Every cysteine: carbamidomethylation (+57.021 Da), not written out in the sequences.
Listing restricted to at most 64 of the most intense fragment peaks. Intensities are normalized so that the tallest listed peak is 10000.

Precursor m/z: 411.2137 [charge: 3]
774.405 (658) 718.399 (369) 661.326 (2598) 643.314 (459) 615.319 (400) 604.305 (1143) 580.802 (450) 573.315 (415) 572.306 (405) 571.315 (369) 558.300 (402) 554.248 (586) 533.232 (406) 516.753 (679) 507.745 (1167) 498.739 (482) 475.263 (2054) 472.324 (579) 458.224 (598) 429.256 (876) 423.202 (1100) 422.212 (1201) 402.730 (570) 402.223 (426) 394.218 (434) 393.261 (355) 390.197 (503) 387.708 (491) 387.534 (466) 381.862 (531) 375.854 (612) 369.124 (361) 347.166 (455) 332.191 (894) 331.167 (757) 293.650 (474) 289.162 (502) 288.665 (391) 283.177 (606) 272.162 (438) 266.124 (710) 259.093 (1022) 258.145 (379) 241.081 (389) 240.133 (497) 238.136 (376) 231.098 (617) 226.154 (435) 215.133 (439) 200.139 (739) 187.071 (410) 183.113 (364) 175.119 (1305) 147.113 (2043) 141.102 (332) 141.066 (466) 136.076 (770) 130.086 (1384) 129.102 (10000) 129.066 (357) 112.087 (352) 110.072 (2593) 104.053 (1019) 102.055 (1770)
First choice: AKEELGEGS[Formyl]RK (0.85)
Formula: C50H86N16O20
Calculated monoisotopic mass: 1230.6204 Da
Share of listed intensity explained: 53%
Cleavages seen: 7 of 10
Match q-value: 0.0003
Precursor neutral mass: 1230.619 Da
Labelled peaks: [(102.06, "Imm-E"), (112.09, "Imm-R-NH3"), (129.10, "y1-H2O"), (130.09, "y1-NH3"), (147.11, "y1"), (183.11, "b2-NH3"), (200.14, "b2"), (238.14, "y4++"), (293.65, "y5-H2O++"), (331.17, "y6++"), (387.53, "y10+++"), (387.71, "y7++"), (458.22, "b4"), (475.26, "y4"), (507.75, "y9-H2O++"), (516.75, "y9++"), (571.32, "b5"), (580.80, "y10++"), (604.31, "y5"), (643.31, "y6-H2O"), (661.33, "y6"), (774.41, "y7")]

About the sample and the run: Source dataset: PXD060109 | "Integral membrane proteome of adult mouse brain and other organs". The sample derives from Mus musculus. The sample: genotype: wild type; material: skeletal muscle; extract: integral membrane fraction (carbonate-extracted); time: adult. Enzyme used for proteolysis: trypsin.